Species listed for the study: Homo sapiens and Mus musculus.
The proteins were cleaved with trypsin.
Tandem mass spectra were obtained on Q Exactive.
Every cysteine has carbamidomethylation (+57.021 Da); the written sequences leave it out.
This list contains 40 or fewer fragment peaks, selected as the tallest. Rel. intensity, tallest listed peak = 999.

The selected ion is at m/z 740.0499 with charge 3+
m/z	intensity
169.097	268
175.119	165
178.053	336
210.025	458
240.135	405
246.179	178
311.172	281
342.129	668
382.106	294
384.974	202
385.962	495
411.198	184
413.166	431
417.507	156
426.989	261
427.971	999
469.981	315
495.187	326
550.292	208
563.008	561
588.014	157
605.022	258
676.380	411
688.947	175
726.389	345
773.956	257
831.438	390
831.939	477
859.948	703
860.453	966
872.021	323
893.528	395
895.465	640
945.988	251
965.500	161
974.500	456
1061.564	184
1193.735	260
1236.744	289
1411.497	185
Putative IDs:
1) AAGAGTAGPASGPGVVRDPAASQPR - 0.90
Molecular formula: C92H152N32O32; Monoisotopic mass: 2217.1250 Da; Bonds covered: 7 of 24; Protein: Telomeric repeat-binding factor 2 (TERF2, Q15554); Protein positions: 2-26; Protein's organism: Homo sapiens
Peak annotations:
175.119: y1+ +R
726.389: y7+
831.438: y17++
859.948: y18++ +G
895.465: y19++ +A
945.988: y20++ +T
974.500: y21++ +G
965.500: y21-H2O++
411.198: b6-H2O+
240.135: PAA internal
311.172: GPGV internal
831.939: y17++ isotope
860.453: y18++ isotope